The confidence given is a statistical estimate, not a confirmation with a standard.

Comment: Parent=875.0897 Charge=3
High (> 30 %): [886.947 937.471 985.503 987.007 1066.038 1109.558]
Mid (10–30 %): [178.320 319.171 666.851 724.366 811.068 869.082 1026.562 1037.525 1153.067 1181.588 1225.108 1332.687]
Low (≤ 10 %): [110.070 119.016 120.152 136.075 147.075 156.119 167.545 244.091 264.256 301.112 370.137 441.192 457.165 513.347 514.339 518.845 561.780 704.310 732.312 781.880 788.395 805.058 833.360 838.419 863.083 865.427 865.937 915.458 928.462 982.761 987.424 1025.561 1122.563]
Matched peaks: 319.171 is y3 +GSR | 985.503 is y9 | 1122.563 is y10 +H | 561.780 is y10(2+) | 1332.687 is y12 +PL | 666.851 is y12(2+) | 724.366 is y13(2+) +D | 781.880 is y14(2+) +D | 838.419 is y15(2+) +L | 886.947 is y16(2+) +P | 937.471 is y17(2+) +T | 987.007 is y18(2+) +V | 1037.525 is y19(2+) +T | 1066.038 is y20(2+) +G | 1109.558 is y21(2+) +S | 1181.588 is y23(2+) +GS | 1225.108 is y24(2+) +S | 928.462 is y17-18(2+) | 244.091 is b3-18 | 301.112 is b4-18 | 732.312 is b9-18 | 833.360 is b10-18 | 147.075 is a2 | 869.082 is p-18(3+) | 110.070 is imm. H
Sequence: SSSGSSGTVTPLDDPLHPINLNDGSR - 99%
Chemical formula: C108H175N33O43 | Error: -1.9 ppm | Explained intensity: 77% | Bond coverage: 15 of 25 | Residues the ladder does not order: G4-S5, P15-L16, P18-D23, G24-R26

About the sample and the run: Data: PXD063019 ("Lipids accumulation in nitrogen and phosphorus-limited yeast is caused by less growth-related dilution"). Species in the dataset: Yarrowia lipolytica and Rhodotorula toruloides. Sample conditions: strain: IFO0880; material: cells; method: label-free data-dependent acquisition, Orbitrap Fusion Lumos. The peptides result from digestion with trypsin. For these spectra the fragmentation method was HCD.